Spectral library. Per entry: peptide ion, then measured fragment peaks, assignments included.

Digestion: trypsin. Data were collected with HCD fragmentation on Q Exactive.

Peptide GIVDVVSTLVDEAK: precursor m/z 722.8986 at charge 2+
143.118 : 58 a2
147.113 : 5 y1
171.113 : 59 b2
187.108 : 11 internal VS
197.165 : 6
215.103 : 25 internal VD
218.149 : 13 y2
225.160 : 15
270.146 : 5
270.181 : 19 b3
272.124 : 13
284.160 : 8 internal STL-H2O
286.176 : 5 internal VVS
302.170 : 5 internal STL
314.171 : 22 internal VDV
324.229 : 5
328.188 : 6 internal IVD
329.182 : 12 y3-H2O
347.192 : 12 y3
357.213 : 10 a4
371.192 : 18
385.207 : 45 b4
401.242 : 7 internal VSTL
438.272 : 5
439.256 : 10
456.282 : 15 a5
462.219 : 31 y4
484.281 : 24 b5
561.288 : 26 y5
597.325 : 7
615.337 : 6
674.372 : 19 y6
775.419 : 23 y7
844.440 : 6 y8-H2O
862.451 : 98 y8
943.511 : 7 y9-H2O
961.520 : 100 y9
1060.587 : 23 y10
1175.615 : 49 y11
1274.680 : 14 y12
How sure: 99%

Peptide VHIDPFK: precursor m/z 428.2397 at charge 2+
147.112 : 31 y1
164.118 : 7
166.061 : 34
175.119 : 5
203.127 : 7
208.953 : 6
209.139 : 17 a2
217.133 : 23 internal PF-CO
220.107 : 28
223.154 : 6 internal HI-CO
237.110 : 2
237.134 : 76 b2
245.128 : 19 internal PF
251.149 : 13 internal HI
260.196 : 2
263.139 : 2
276.170 : 3 y2-H2O
294.181 : 26 y2
304.165 : 2
348.166 : 22
350.218 : 11 b3
359.027 : 14
366.176 : 43 internal HID
373.223 : 5 y3-H2O
376.162 : 2
378.705 : 24 y6++
391.180 : 2
391.233 : 100 y3
394.171 : 7
420.257 : 2
463.234 : 2
465.244 : 32 b4
472.321 : 2
491.229 : 2
506.261 : 12 y4
562.299 : 6 b5
610.300 : 6
619.344 : 22 y5
754.289 : 2
756.406 : 8 y6
How sure: 99%

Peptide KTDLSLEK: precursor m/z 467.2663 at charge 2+
143.117 : 8
147.113 : 34 y1
151.084 : 5
173.128 : 4 internal LS-CO
175.118 : 19
201.123 : 20 internal LS
212.136 : 5 b2-H2O
213.122 : 8 b2-NH3
240.134 : 8
244.129 : 4
246.987 : 5
258.144 : 32 y2-H2O
276.155 : 27 y2
278.427 : 4
314.650 : 6
316.148 : 5 internal DLS
321.490 : 4
359.599 : 4
373.661 : 7
389.240 : 10 y3
396.710 : 5
399.184 : 8
411.221 : 5
417.197 : 7 internal TDLS
449.742 : 6
458.262 : 11 b4
458.755 : 26 prec-NH3++
476.268 : 21 y4
484.278 : 5
523.230 : 10
531.449 : 5
545.289 : 9 b5
589.357 : 23 y5
687.375 : 9
704.381 : 46 y6
731.331 : 9
770.396 : 7 b7-NH3
787.418 : 27 b7
805.426 : 100 y7
821.393 : 16
How sure: 99%

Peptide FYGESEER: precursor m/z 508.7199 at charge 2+
158.092 : 3 y1-NH3
173.128 : 1
175.119 : 13 y1
199.071 : 1 internal ES-H2O
201.123 : 3
217.082 : 2 internal ES
217.117 : 1
221.091 : 1 internal YG
226.064 : 1
229.117 : 3
283.143 : 44 a2
283.175 : 1
287.134 : 1 y2-NH3
303.177 : 2
304.161 : 13 y2
311.139 : 4 b2
314.171 : 3
316.150 : 1
368.160 : 2 b3
433.203 : 1 y3
489.243 : 5
499.719 : 1
503.209 : 2 y4-NH3
520.235 : 17 y4
590.288 : 10
649.279 : 7 y5
671.261 : 2
676.291 : 1
688.292 : 4 y6-H2O
689.281 : 5
703.374 : 1
706.196 : 2
706.298 : 100 y6
790.402 : 12
869.361 : 27 y7
879.334 : 1
887.425 : 1
903.391 : 1
905.432 : 9
How sure: 99%